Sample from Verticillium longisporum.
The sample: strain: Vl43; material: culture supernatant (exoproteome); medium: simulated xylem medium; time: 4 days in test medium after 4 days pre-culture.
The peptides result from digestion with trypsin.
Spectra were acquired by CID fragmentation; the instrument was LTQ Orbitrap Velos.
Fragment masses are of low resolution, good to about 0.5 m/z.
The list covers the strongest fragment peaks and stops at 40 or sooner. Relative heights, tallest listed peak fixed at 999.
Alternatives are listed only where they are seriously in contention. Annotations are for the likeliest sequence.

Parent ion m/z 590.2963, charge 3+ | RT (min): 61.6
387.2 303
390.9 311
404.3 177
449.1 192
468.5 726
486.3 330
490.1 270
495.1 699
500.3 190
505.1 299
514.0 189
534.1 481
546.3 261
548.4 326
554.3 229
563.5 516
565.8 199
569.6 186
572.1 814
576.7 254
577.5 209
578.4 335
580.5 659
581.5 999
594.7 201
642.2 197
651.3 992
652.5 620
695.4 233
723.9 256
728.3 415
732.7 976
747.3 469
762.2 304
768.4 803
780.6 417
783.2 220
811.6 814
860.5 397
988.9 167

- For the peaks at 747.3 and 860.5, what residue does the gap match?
  A gap of 113.2 fits leucine or isoleucine (L/I), residue mass 113.1.

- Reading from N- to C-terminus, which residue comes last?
  That is lysine (K).

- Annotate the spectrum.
  468.5 = y4, 581.5 = y5 +L, 780.6 = y7 +QA, 390.9 = y7 2+, 569.6 = y10 2+ +DLE, 404.3 = b3 +QQF, 747.3 = b6 +LDD, 860.5 = b7 +L, 594.7 = b10 2+ +EQA, 651.3 = b11 2+ +L, 768.4 = b13 2+ +YA, 500.3 = b4-NH3, 723.9 = b12-H2O 2+

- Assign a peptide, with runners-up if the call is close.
  QQFLDDLEQALYASK (very high)